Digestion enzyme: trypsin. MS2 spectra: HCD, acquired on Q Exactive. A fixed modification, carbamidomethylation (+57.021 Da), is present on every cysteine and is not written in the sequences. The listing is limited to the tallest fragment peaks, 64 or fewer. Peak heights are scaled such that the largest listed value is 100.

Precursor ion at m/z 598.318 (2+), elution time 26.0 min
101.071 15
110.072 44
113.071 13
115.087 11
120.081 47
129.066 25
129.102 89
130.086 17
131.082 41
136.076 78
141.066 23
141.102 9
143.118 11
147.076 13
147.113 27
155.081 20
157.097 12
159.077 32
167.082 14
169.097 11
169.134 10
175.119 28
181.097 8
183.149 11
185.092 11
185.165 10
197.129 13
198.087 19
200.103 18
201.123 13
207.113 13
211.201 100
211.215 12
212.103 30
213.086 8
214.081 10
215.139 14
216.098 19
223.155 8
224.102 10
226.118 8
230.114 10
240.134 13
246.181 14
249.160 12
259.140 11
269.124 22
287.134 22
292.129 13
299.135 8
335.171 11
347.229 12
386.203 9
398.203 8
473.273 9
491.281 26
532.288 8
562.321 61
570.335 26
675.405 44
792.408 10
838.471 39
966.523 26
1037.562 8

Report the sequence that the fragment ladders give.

The precursor at m/z 598.318 with charge 2+ has a neutral mass of 1194.621 Da.

y ladder as read from the C-terminus, with water plus a proton (19.018) as the base:
y1 147.113: +128.095 = K
y2 246.181: +99.068 = V
y3 347.229: +101.048 = T
y5 491.281: +144.052 = tentatively G + S, order unknown
y6 562.321: +71.040 = A
y7 675.405: +113.084 = L/I
y8 838.471: +163.066 = Y
y? 966.523: +128.052 = tentatively Q, or A + G, order unknown
y? 1037.562: +71.039 = A
Mass difference, last y ion to MH+: 158.07 = tentatively A + S, or G + T, order unknown

b series, N-terminal residue first, counted from a proton (1.007):
b2 159.077: +158.070 = tentatively A + S, or G + T, order unknown
b3 230.114: +71.037 = A
b4 287.134: +57.020 = G

Between the cleavages of b 287.134 and y 838.471, by the precursor mass: 71.03 = A

These steps get as far as {158.070}AGAYLA{144.052}TVK, leaving the gaps open. Mass does not tell L from I, so L stands for either.

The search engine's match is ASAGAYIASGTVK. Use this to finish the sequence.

AS accounts for the 158.070 gap (calc. 158.069).
SG accounts for the 144.052 gap (calc. 144.053).
Peptide mass: 1194.624 Da (calculated).

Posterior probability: 99%
Identified fragments:
147.113: y1
246.181: y2
347.229: y3
491.281: y5
562.321: y6
675.405: y7
838.471: y8
966.523: y10
1037.562: y11
159.077: b2
230.114: b3
287.134: b4
129.102: y1-H2O
130.086: y1-NH3
473.273: y5-H2O
141.066: b2-H2O
212.103: b3-H2O
269.124: b4-H2O
131.082: a2
259.140: a4
101.071: int AG-CO
129.066: int AG
198.087: int SAG-H2O
200.103: int AGA
201.123: int TV
216.098: int SAG
292.129: int GAY
136.076: imm. Y